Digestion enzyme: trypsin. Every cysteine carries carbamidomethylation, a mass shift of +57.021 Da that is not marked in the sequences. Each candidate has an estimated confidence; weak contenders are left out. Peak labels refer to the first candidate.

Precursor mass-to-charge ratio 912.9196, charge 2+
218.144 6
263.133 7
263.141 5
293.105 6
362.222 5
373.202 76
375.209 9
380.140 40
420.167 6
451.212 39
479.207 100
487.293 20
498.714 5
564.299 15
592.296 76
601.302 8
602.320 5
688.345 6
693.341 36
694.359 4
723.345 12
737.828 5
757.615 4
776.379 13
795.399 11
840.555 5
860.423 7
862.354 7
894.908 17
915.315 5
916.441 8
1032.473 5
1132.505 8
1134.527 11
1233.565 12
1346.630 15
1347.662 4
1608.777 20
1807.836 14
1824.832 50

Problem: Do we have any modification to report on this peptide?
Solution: No, none to report.

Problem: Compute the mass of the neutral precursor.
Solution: Neutral mass: 1823.825 Da; formula: (m/z − 1.00728) × 2.

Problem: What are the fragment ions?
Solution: y3+ at 373.202; b3+ at 380.140; b4+ at 479.207; a5+ at 564.299; b5+ at 592.296; y6+ at 688.345; b6+ at 693.341; y13++ at 723.345; b7-H2O+ at 776.379; y15-H2O++ at 860.423; y8+ at 916.441; y10+ at 1132.505; y11+ at 1233.565; y12+ at 1346.630; y14+ at 1608.777; parent+ at 1824.832

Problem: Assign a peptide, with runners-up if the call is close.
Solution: SEYVITTDNNSDLPEK
Match confidence: high